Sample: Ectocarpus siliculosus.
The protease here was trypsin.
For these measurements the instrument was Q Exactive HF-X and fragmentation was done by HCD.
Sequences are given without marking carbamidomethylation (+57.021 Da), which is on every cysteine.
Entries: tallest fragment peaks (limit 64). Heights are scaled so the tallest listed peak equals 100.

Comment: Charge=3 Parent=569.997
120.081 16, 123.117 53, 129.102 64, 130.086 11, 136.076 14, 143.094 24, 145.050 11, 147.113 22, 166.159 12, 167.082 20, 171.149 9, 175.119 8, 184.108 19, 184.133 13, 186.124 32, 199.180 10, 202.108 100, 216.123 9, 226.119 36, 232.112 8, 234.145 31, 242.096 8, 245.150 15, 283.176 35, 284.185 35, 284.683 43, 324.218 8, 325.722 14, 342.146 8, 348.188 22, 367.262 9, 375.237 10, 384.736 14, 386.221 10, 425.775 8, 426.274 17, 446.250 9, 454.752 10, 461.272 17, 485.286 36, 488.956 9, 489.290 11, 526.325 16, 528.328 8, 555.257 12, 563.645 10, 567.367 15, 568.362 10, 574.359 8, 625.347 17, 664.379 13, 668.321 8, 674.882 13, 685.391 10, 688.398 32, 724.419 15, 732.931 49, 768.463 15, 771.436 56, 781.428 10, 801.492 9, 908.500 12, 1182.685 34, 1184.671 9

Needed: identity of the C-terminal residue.
The residue is lysine (K).

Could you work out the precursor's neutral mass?
The neutral mass is 1706.969 Da, from (m/z − 1.00728) × 3.

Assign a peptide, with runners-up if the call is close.
GSVPGKPGNLLNIINSK (0.99)

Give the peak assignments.
m/z 129.102: y1-H2O
m/z 130.086: y1-NH3
m/z 147.113: y1
m/z 226.119: b3-H2O
m/z 234.145: y2
m/z 283.176: int. PGK
m/z 348.188: y3
m/z 461.272: y4
m/z 488.956: y14^3
m/z 489.290: y14^3 isotope
m/z 574.359: y5
m/z 688.398: y6
m/z 724.419: y14-NH3^2
m/z 732.931: y14^2
m/z 801.492: y7
m/z 1182.685: y11